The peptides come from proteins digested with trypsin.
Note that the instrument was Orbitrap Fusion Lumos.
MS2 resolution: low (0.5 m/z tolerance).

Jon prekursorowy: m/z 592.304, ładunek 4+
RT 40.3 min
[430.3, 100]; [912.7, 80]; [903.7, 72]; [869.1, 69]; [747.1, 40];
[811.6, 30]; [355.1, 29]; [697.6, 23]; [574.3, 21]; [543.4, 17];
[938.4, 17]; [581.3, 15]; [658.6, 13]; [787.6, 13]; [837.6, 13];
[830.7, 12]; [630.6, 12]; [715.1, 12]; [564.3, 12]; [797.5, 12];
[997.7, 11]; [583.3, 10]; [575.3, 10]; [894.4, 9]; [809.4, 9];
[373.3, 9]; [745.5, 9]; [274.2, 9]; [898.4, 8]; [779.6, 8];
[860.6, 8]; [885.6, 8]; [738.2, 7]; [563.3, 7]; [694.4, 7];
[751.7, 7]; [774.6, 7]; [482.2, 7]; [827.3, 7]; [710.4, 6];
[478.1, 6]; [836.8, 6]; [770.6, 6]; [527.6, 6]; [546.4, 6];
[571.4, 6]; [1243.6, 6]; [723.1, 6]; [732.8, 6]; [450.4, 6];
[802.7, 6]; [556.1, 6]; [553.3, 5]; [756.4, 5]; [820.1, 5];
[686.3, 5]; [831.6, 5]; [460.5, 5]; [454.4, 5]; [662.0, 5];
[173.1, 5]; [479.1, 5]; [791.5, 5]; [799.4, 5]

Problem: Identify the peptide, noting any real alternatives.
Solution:
1) GGTEHVVDEVERAIEDSLGVVR (secure, 98%)

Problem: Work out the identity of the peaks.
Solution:
| m/z | ion |
|---|---|
| 274.2 | y2 |
| 355.1 | y3-H2O |
| 373.3 | y3 |
| 430.3 | y4 |
| 482.2 | b5 |
| 543.4 | y5 |
| 553.3 | a6 |
| 581.3 | b6 |
| 630.6 | y6 |
| 745.5 | y7 |
| 747.1 | b14++ |
| 770.6 | y21+++ |
| 811.6 | b15++ |
| 869.1 | b16++ |
| 903.7 | b17-H2O++ |
| 912.7 | b17++ |
| 997.7 | b19++ |

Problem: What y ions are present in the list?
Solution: y2, y3, y4, y5, y6, y7 and y21.

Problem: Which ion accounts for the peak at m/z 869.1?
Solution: Ion b16++ is the peak at m/z 869.1: the first 16 residues (GGTEHVVDEVERAIED), charge 2+.